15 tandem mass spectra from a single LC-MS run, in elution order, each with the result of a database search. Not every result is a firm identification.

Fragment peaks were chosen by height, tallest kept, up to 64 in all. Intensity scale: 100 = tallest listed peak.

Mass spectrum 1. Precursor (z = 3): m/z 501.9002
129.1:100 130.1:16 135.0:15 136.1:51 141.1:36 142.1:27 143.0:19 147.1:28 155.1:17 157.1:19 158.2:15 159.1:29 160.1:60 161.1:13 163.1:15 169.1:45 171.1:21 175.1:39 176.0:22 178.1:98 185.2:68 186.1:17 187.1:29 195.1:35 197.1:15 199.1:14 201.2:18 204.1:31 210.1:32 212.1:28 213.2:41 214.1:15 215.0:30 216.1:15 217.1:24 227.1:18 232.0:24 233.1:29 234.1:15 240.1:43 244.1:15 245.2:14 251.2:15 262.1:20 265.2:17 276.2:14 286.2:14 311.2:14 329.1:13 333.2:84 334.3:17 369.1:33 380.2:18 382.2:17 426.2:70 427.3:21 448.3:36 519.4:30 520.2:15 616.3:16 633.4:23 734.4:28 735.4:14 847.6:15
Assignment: AC(cam)PAAADLTNADGTR (99%)
Matched peaks:
y1-H2O: 157.1
y1: 175.1
a2: 204.1
b2: 232.0
y2: 276.2
b3-H2O: 311.2
b3 or b7^2: 329.1
y3: 333.2
y4: 448.3
y5: 519.4
y6-NH3: 616.3
y6: 633.4
y7: 734.4
y7 13C: 735.4

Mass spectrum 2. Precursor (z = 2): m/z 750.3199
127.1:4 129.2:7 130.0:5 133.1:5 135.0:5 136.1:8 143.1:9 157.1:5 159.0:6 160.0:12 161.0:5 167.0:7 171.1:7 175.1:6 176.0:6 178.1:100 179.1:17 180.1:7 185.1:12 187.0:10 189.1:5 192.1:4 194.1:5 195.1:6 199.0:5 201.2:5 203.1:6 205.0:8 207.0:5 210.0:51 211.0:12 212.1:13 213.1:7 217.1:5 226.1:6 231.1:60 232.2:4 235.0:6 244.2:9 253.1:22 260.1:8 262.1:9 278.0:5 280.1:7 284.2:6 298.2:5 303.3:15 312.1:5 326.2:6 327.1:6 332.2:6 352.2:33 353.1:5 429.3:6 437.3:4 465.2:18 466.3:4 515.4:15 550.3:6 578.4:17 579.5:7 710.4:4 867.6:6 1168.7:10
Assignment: DHVLLC(cam)EGEDTPD (99%)
Matched peaks:
y2: 231.1
b2-H2O: 235.0
b2: 253.1
y3: 332.2
b3: 352.2
b3 13C: 353.1
a4: 437.3
b4: 465.2
b4 13C: 466.3
a5: 550.3
b5: 578.4
b5 13C: 579.5
a6: 710.4
b7: 867.6
b10: 1168.7

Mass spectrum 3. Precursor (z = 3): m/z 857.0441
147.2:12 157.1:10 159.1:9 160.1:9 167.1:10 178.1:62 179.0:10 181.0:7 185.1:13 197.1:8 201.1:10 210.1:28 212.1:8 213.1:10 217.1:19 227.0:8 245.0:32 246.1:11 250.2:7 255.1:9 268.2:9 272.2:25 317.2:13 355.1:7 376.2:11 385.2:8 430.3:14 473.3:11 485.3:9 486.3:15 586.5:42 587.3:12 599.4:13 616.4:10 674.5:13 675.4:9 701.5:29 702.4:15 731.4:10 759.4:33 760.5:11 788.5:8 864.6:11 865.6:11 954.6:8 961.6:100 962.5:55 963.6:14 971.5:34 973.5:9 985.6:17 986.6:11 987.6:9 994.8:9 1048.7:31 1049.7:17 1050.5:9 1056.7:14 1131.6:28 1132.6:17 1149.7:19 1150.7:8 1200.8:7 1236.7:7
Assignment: unidentified

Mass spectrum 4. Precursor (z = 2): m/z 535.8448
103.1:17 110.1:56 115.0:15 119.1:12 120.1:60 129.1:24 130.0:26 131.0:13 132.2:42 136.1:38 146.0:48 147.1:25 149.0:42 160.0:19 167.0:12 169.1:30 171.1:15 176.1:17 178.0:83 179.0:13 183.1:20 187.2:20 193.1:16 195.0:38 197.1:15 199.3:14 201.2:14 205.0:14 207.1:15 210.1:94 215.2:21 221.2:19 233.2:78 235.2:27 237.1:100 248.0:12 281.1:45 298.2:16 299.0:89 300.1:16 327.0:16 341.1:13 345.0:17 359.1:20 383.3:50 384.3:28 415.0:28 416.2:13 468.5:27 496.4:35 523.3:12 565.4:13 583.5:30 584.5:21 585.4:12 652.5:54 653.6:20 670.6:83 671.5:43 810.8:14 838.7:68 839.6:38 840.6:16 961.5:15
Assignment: TVVTPVILTK (40%); or ESKALLLLAL (15%); or other (45%)
The fragments do not clearly separate these candidates.
Matched peaks (top candidate):
y1-H2O: 129.1
y1-NH3: 130.0
b2-H2O: 183.1
b2: 201.2
y2: 248.0
b4-H2O: 383.3
y6: 670.6
y6 13C: 671.5

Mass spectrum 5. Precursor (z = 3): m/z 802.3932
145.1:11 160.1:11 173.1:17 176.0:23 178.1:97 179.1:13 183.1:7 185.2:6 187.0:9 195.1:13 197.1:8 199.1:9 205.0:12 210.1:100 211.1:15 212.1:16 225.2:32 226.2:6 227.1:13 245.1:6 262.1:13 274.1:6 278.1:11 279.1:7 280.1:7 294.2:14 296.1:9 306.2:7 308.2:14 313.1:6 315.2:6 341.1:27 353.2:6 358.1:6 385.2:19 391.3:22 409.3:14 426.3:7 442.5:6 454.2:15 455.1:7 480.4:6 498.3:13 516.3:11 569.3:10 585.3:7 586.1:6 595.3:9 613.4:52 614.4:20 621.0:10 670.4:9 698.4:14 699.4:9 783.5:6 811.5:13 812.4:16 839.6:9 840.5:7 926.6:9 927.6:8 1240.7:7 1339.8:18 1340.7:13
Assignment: SHC(cam)IAEIDKDAVPENLPPLTAD (99%)
Matched peaks:
a2: 197.1
y2: 205.0
b2: 225.2
y3: 306.2
b3: 385.2
b4-H2O: 480.4
b4: 498.3
y5: 516.3
b5: 569.3
b10^2: 585.3
y6-H2O: 595.3
y6: 613.4
y6 13C: 614.4
b11^2: 621.0
b12^2 or a6: 670.4
b6: 698.4
b7: 811.5
b8: 926.6
b11: 1240.7
b12: 1339.8
b12 13C: 1340.7

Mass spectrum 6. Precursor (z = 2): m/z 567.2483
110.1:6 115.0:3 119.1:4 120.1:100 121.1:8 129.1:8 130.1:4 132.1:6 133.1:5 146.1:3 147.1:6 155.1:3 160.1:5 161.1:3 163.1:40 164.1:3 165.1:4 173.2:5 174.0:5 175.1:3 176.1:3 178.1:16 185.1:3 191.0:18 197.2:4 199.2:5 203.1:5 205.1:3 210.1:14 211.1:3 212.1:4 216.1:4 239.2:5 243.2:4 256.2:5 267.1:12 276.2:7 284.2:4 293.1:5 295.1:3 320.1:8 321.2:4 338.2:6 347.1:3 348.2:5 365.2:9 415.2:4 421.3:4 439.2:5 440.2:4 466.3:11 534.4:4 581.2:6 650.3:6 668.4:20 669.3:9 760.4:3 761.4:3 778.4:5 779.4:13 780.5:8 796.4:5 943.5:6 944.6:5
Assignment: HSLENSDM(ox)GK (40%); or other (60%)
Matched peaks:
y1-H2O: 129.1
y1: 147.1
a2: 197.2
b3-H2O: 320.1
b3: 338.2
a4: 439.2
y4: 466.3
b5: 581.2
b6: 668.4
b6 13C: 669.3
y7-H2O: 778.4

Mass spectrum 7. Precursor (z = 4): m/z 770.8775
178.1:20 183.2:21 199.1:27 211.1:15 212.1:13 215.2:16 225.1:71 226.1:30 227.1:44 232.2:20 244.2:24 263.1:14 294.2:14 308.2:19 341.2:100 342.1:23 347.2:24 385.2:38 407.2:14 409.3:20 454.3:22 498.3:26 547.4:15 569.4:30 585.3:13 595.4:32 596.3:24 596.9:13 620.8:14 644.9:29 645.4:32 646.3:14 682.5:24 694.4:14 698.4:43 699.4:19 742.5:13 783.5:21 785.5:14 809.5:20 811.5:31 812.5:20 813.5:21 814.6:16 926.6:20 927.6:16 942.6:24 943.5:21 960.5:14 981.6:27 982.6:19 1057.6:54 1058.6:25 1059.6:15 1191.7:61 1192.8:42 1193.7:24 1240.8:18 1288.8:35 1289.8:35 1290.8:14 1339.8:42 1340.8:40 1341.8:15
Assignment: TLSSSAVSQHQDC(cam)LEQPNSAQLEPIDPK via the M+1 peak (90%)
Matched peaks:
b2: 215.2
y2: 244.2
y4-H2O: 454.3
b6: 547.4
y5: 569.4
y6: 698.4
y6 13C: 699.4
y14^2 or y20^3: 783.5
y7: 811.5
y7 13C: 812.5
b15-H2O^2: 813.5
b10-NH3: 981.6
b10-NH3 13C: 982.6
b22^2: 1191.7

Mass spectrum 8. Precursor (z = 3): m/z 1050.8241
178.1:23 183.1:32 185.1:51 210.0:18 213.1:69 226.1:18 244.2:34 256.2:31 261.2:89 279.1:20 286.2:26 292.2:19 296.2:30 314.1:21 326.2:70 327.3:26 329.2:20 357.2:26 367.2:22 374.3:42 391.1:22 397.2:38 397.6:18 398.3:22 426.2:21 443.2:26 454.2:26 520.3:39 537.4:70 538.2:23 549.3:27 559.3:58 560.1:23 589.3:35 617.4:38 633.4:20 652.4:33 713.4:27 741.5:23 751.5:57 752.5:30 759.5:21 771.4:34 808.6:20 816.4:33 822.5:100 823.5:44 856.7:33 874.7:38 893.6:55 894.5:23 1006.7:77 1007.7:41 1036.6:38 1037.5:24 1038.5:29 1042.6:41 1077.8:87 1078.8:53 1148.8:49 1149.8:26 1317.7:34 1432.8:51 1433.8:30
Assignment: DPIAGYKEPAC(cam)DDPDTEQAALAAVDYINK (99%)
Matched peaks:
a2: 185.1
b2: 213.1
y2: 261.2
b3: 326.2
y3: 374.3
b4: 397.2
b5: 454.2
y4: 537.4
y4 13C: 538.2
b6: 617.4
y5: 652.4
y6: 751.5
y6 13C: 752.5
y7: 822.5
y7 13C: 823.5
b8: 874.7
y8: 893.6
y8 13C: 894.5
y9: 1006.7
y9 13C: 1007.7
b10: 1042.6
y10: 1077.8
y10 13C: 1078.8
y11: 1148.8
y11 13C: 1149.8
b12: 1317.7
b13: 1432.8
b13 13C: 1433.8

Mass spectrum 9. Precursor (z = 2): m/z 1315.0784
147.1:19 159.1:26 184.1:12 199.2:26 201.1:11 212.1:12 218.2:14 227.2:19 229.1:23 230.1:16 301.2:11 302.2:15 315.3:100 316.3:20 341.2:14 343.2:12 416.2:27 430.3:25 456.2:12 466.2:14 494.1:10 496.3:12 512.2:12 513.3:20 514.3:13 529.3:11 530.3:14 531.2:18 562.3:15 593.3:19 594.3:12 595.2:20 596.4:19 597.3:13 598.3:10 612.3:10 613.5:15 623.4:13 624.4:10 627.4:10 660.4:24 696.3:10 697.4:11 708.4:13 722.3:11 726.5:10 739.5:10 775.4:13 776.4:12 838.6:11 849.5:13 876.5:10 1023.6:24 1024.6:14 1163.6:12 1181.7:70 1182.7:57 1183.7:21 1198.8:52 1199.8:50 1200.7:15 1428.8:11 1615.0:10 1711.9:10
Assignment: LLNN(deam)WDVC(cam)ADM(ox)VGTFTDTEDPAK (85%); or LLN(deam)NWDVC(cam)ADM(ox)VGTFTDTEDPAK (5%)
These differ only in where the modification sits.
Matched peaks (top candidate):
y1: 147.1
Imm-W: 159.1
a2: 199.2
y2: 218.2
b2: 227.2
y3: 315.3
b3: 341.2
y4: 430.3
b4: 456.2
y6: 660.4
b6-H2O: 739.5
y7: 775.4
b7-H2O: 838.6
y8: 876.5
y9: 1023.6
y9 13C: 1024.6
y11-H2O: 1163.6
y11: 1181.7
y11 13C: 1182.7

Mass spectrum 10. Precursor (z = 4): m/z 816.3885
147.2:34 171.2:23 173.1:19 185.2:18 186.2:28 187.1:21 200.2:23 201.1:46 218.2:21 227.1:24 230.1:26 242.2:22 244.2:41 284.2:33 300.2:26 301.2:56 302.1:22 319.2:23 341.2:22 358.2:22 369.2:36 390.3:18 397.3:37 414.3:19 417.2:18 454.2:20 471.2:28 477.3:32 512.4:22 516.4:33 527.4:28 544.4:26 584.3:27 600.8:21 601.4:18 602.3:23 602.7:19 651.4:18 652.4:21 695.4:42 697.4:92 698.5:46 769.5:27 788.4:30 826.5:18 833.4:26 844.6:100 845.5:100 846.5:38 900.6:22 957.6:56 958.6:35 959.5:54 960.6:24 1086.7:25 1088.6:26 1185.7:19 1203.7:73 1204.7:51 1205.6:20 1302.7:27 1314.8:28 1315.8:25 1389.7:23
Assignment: AATPRSLFPSGDDLDSSQLQMEPDEVDTLK (85%); or other (15%)
Matched peaks:
y1: 147.2
y2-H2O: 242.2
b3: 244.2
b4: 341.2
b9^2: 471.2
b6: 584.3
b12^2: 600.8
b7: 697.4
b7 13C: 698.5
b8-H2O: 826.5
b8: 844.6

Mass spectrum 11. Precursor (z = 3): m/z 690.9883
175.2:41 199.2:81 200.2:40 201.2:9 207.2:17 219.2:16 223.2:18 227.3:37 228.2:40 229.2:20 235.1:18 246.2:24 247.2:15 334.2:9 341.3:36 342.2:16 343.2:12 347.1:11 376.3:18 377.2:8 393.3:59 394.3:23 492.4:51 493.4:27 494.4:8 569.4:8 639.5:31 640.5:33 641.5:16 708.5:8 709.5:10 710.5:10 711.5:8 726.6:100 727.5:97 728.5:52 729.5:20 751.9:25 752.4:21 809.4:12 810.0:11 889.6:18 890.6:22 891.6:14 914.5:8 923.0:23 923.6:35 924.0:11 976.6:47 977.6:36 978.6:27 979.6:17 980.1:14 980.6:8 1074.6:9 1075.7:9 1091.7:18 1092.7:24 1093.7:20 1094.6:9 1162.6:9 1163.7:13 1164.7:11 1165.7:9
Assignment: no reliable match

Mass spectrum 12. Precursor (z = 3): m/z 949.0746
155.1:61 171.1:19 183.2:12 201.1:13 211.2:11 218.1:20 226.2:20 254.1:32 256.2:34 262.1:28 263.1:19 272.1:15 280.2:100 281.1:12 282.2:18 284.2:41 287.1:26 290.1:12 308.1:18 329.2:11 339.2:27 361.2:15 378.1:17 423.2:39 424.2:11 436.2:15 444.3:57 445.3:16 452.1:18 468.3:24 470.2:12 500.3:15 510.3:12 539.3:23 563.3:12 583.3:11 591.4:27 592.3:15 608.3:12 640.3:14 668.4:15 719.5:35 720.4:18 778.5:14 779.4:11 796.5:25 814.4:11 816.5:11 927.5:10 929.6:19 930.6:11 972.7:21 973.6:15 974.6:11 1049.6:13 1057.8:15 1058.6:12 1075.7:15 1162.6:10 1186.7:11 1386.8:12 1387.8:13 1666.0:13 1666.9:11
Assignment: GC(cam)C(cam)FDSSIPGVPWC(cam)FKPLQEAEC(cam)T (90%)
Matched peaks:
b2: 218.1
y2-H2O: 262.1
y2: 280.2
b3: 378.1
b5: 640.3
b7: 814.4
b8: 927.5
y9: 1075.7
b11-H2O: 1162.6

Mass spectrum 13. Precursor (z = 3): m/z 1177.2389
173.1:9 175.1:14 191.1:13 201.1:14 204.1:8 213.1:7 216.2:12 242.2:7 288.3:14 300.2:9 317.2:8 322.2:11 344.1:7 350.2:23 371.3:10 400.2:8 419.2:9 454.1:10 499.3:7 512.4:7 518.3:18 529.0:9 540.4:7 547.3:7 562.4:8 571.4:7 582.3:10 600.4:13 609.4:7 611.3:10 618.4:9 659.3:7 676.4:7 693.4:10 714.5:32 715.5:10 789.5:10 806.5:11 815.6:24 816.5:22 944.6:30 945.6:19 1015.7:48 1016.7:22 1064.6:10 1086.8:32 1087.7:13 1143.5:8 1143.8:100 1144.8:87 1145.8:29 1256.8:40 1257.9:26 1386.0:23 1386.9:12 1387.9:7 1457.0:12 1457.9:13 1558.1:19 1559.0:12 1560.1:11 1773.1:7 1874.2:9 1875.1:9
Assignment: YWSQQIEESTTVVTSQTAEIGAAEM(cam)TLTELR (25%); or YWSQQIEESTTVVTSQTAEIGAAE(cam)MTLTELR (5%); or YWSQQIEESTTVVTSQTAE(cam)IGAAEMTLTELR (5%); or other (65%)
These differ only in where the modification sits.
Matched peaks (top candidate):
y1: 175.1
y2: 288.3
a2: 322.2
b2: 350.2
y3-NH3: 400.2
b3-H2O: 419.2
y4: 518.3
b4-H2O: 547.3
b5-NH3: 676.4
b5: 693.4
y6-H2O: 714.5
y6-H2O 13C: 715.5
b6-NH3: 789.5
b6: 806.5
b8: 1064.6
y16-H2O: 1773.1

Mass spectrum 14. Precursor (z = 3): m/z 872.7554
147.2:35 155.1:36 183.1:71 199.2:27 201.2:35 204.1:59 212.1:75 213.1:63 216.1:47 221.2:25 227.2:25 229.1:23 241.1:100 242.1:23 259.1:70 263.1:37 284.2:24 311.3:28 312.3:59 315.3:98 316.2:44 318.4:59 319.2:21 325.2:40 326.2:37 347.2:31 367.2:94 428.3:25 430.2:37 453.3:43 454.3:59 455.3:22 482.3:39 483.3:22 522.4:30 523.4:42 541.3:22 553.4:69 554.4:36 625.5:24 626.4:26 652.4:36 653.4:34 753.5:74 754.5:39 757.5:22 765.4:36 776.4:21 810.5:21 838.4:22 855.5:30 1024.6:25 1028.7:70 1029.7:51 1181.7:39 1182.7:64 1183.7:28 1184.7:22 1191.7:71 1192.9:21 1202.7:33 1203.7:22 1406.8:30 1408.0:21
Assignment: Q(deam)AEEPNLQSLVSQYFQTVADYGK (45%); or QAEEPN(deam)LQSLVSQYFQTVADYGK (30%); or other (25%)
Matched peaks (top candidate):
y1: 147.2
b2-H2O: 183.1
b2: 201.2
y2: 204.1
y3: 367.2
y4: 482.3
y5: 553.4
y6: 652.4
y7: 753.5
y7 13C: 754.5
b7-H2O: 765.4
y9: 1028.7
y9 13C: 1029.7
y10: 1191.7
y10 13C: 1192.9
y12: 1406.8
y12 13C: 1408.0

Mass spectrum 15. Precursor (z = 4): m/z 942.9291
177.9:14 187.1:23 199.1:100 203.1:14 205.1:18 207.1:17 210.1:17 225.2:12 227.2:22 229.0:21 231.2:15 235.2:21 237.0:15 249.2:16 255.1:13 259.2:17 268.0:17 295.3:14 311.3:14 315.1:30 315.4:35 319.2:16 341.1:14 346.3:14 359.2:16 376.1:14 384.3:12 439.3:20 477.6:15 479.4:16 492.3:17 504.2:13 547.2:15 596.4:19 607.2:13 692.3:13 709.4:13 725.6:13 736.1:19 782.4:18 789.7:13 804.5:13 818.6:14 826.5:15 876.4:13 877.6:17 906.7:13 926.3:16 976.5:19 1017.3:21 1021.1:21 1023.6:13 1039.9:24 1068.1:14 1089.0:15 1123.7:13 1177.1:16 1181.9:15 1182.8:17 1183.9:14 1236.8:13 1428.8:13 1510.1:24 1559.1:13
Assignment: unidentified

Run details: The protease used was trypsin. MS/MS fragmentation: HCD. Fragment masses are of low resolution, good to about 0.5 m/z.